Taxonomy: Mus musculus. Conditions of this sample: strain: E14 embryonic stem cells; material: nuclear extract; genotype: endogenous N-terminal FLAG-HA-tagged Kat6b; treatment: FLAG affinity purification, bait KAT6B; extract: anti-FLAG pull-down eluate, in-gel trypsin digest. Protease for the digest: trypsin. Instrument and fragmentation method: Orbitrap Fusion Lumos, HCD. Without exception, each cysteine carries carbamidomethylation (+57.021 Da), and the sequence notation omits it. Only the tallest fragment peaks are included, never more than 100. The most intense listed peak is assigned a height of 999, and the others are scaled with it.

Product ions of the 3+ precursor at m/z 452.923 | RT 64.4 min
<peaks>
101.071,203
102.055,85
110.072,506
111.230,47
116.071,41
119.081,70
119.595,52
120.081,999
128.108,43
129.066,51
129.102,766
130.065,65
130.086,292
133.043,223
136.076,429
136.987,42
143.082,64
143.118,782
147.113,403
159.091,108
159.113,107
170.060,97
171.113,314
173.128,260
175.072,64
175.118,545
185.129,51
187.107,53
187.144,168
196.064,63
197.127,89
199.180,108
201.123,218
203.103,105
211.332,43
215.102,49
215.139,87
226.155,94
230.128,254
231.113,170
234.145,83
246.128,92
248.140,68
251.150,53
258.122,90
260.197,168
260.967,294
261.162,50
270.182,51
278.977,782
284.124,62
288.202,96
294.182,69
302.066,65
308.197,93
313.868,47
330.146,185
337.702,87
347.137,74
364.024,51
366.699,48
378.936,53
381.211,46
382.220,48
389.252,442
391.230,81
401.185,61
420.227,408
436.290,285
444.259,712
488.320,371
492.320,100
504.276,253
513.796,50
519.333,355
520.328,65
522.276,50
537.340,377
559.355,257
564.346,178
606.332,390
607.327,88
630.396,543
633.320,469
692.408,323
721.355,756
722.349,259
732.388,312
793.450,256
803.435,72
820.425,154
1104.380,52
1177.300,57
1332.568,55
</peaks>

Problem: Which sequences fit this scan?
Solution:
#1 KPPITVDSVCLK (high)

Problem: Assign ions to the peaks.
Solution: y1-H2O at 129.10; y1-NH3 at 130.09; immonium C(cam) at 133.04; y1 at 147.11; b2 at 226.16; y2 at 260.20; y3 at 420.23; b4 at 436.29; b5-H2O at 519.33; b5 at 537.34; y5 at 606.33; y6 at 721.36; y7 at 820.43
Another precursor seems to contribute: GLVEDTLR, 2+, precursor 451.75. Ions: b2 at 171.11; y1 at 175.12; b3 at 270.18; y2 at 288.20; y3 at 389.25; y4 at 504.28; y5 at 633.32; y6 at 732.39